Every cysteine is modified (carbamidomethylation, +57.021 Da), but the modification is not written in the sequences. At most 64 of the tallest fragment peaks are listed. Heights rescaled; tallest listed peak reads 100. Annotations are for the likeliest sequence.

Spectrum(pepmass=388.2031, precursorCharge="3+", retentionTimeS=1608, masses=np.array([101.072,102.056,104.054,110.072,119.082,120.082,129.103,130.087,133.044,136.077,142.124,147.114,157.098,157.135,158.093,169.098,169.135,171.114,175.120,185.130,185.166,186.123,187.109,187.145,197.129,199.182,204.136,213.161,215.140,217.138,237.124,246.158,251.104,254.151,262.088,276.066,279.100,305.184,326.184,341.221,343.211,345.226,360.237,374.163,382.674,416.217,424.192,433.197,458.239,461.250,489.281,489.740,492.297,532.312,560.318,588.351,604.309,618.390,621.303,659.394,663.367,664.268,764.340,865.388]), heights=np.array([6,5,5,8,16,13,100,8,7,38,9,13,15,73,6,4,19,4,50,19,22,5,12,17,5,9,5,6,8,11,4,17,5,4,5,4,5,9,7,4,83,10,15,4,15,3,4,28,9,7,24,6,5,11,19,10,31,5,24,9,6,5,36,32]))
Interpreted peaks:
  175.120 y1+
  360.237 y3+
  489.281 y4+
  604.309 y5+
  764.340 y6+
  382.674 y6++
  865.388 y7+
  433.197 y7++
  489.740 y8++
  185.130 b2+
  158.093 y1-NH3+
  343.211 y3-NH3+
  374.163 y6-NH3++
  424.192 y7-H2O++
  157.135 a2+
  186.123 int(GK)
  187.145 int(IT-CO)
  197.129 int(IT-H2O)
  215.140 int(IT)
  262.088 int(TC)
  276.066 int(CD)
  102.056 immonium E
  133.044 immonium C(cam)
Match: ALITCDEGKR [99%]
PTMs: only the fixed ones | Monoisotopic mass: 1161.5812 Da | Precursor error: +5.4 ppm | Matched intensity: 49% | Cleavages seen: 7 of 9 | Protein match: Acetyl-coenzyme A synthetase 2 (ACS2, Q8NJN3) | Species: Candida albicans

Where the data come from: The sample under study is from Candida albicans. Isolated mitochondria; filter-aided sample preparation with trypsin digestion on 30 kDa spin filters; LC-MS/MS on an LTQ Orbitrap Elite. Sample conditions: material: isolated mitochondria; extract: FASP trypsin digest. Digestion of the proteins employed trypsin. Instrument: LTQ Orbitrap Elite (fragmentation by HCD).